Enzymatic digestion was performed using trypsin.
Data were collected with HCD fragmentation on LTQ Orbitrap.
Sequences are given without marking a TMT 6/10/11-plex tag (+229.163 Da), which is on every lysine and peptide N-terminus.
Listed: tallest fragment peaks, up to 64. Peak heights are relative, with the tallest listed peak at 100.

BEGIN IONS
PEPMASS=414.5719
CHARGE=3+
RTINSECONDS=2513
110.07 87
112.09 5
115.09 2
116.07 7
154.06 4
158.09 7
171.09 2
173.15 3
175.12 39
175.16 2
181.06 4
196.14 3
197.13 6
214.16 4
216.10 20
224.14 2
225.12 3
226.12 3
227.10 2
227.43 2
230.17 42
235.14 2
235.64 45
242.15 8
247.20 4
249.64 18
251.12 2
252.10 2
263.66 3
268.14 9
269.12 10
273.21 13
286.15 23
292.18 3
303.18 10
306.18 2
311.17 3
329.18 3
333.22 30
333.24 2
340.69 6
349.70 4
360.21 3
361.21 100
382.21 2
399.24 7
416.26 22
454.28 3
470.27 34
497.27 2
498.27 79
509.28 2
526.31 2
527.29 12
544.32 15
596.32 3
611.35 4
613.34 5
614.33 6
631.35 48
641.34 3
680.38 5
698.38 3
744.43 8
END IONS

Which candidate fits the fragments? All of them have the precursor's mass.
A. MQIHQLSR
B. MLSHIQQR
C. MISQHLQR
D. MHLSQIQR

D.

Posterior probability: 99%
Fragment assignments:
110.07: imm(H)
112.09: imm(R-NH3)
158.09: y(1)-NH3
175.12: y(1)
214.16: int QI-CO
216.10: int SQ
230.17: intact tag
242.15: int QI
249.64: b(2)(2+)
286.15: y(2)-NH3
303.18: y(2)
306.18: b(3)(2+)
311.17: int LSQ-H2O
329.18: int LSQ
333.22: a(1)
340.69: b(4)-H2O(2+)
349.70: b(4)(2+)
361.21: b(1)
399.24: y(3)-NH3
416.26: y(3)
498.27: b(2)
526.31: y(4)-H2O
527.29: y(4)-NH3
544.32: y(4)
611.35: b(3)
613.34: y(5)-H2O
614.33: y(5)-NH3
631.35: y(5)
680.38: b(4)-H2O
698.38: b(4)
744.43: y(6)